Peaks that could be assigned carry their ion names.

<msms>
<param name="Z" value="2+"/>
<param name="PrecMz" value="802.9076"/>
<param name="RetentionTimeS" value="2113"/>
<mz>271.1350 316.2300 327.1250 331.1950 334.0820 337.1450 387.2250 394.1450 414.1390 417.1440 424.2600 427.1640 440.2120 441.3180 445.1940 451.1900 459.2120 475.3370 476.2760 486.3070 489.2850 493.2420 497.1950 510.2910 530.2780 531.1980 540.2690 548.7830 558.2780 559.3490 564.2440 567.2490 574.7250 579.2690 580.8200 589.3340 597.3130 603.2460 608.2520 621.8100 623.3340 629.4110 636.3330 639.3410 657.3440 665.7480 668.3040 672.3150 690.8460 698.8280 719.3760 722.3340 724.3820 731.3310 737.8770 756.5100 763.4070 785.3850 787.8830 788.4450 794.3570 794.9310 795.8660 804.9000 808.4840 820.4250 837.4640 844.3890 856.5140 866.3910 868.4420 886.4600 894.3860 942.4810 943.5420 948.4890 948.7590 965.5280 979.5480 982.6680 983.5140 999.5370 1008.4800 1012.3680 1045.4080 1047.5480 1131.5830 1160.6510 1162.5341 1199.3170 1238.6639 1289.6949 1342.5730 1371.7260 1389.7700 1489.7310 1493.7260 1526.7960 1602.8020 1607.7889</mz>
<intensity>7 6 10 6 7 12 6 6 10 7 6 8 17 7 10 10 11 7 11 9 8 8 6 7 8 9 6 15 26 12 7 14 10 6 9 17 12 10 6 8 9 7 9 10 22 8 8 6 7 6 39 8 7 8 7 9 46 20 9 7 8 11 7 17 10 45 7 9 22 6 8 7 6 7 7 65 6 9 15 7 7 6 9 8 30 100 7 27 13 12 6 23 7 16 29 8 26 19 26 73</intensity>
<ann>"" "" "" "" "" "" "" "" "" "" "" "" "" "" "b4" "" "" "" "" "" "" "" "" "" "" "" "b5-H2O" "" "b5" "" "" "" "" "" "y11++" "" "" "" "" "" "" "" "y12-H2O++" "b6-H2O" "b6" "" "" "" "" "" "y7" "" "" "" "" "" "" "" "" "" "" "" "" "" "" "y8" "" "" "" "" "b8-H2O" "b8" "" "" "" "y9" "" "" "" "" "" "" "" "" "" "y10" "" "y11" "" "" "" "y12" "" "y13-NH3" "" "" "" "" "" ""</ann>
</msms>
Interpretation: SEVELVQTMIDGVGK (highly likely, 90%)
PTMs: none
Theoretical neutral mass: 1603.8127 Da
Error: -7.5 ppm
Share of listed intensity explained: 31%
Observed mass: 1603.801 Da
Residues the ladder does not order: S1-V3, M9-K15

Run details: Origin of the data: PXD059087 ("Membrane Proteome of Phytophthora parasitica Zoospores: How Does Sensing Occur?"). The sample was taken from Phytophthora nicotianae. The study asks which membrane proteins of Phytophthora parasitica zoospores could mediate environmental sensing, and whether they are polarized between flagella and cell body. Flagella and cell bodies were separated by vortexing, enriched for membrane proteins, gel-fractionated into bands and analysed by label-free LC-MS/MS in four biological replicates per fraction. Sample details: material: zoospore flagella membrane fraction; time: zoospore stage; medium: V8 liquid medium, then 2% water agar for 7 days, zoospores released in water; extract: membrane-enriched (Mem-PER), SDS-PAGE gel band in-gel tryptic digest. Enzyme used for proteolysis: trypsin. Instrument | timsTOF Pro.